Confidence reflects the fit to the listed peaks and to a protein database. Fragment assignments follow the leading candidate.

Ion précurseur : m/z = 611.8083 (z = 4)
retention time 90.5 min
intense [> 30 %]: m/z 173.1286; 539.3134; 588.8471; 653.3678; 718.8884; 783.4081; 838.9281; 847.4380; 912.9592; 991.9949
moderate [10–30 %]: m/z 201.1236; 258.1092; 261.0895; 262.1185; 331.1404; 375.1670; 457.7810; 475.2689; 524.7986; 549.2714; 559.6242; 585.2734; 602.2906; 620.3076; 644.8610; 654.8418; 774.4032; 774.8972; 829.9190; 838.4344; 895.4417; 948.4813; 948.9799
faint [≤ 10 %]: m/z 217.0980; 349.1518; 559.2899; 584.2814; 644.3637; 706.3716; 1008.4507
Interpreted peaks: 457.7810 y7²⁺, 539.3134 y8²⁺ +Y, 588.8471 y9²⁺ +V, 653.3678 y10²⁺ +E, 718.8884 y11²⁺ +M, 783.4081 y12²⁺ +E, 847.4380 y13²⁺ +Q, 912.9592 y14²⁺ +M, 948.4813 y15²⁺ +A, 991.9949 y16²⁺ +S, 201.1236 b2 +SI, 549.2714 b5 +FNS, 620.3076 b6 +A, 1008.4507 b9 +MQE, 644.3637 y10-H2O²⁺, 644.8610 y10-NH3²⁺, 774.4032 y12-H2O²⁺, 774.8972 y12-NH3²⁺, 838.4344 y13-H2O²⁺, 838.9281 y13-NH3²⁺, 602.2906 b6-H2O, 173.1286 a2, 258.1092 int. QE, 261.0895 int. EM, 262.1185 int. FN, 331.1404 int. FNS-H2O, 349.1518 int. FNS, 948.9799 y15²⁺ isotope
Ranked matches:
- SIFNSAMQEMEVYVENIRRK: very high
Theoretical neutral mass: 2443.1988 Da
Precursor mass error: +2.2 ppm
Explained intensity: 87%
Bonds covered: 11 of 19
Species: Homo sapiens
Order taken from the database: S1-I2, F3-N4, V14-K20

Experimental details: The sample was taken from Homo sapiens. Recorded for this sample: strain: U2OS; treatment: hydroxyurea; time: 24 h; extract: His10-SUMO-2 conjugate purification (denaturing). The proteins were cleaved with trypsin. Note that fragmentation was by HCD.